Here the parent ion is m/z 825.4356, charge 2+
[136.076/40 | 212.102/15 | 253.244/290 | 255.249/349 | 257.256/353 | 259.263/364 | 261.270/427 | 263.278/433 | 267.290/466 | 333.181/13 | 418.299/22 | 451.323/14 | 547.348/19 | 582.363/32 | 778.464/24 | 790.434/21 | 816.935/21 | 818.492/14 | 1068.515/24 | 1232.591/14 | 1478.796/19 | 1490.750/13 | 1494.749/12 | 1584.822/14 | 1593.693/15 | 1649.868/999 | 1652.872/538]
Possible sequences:
- [TMTpro]-LEENYDMK[TMTpro] (90%)
Modified residues: a TMTpro tag on the N-terminus and a TMTpro tag on K8; Formula: C60[13C]14H118N12[15N]4O23S; Calculated monoisotopic mass: 1648.8628 Da; Precursor mass error: -3.7 ppm; Share of listed intensity explained: 5%; Cleavages seen: 5 of 7
Fragment ions:
  136.076 immonium Y
  418.299 b1
  451.323 y1
  547.348 b2
  582.363 y2
  790.434 b4
  816.935 p-NH3 2+
  1068.515 b6
  1232.591 y7

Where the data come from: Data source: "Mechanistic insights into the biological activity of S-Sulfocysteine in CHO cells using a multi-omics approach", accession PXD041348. The sample comes from Cricetulus griseus. Sample conditions: run type: fraction series; strain: CHO-K1 GS; material: cells; extract: tryptic peptides, high pH reversed-phase fraction; fraction: fraction 2. The digestion used trypsin. MS used: timsTOF Pro.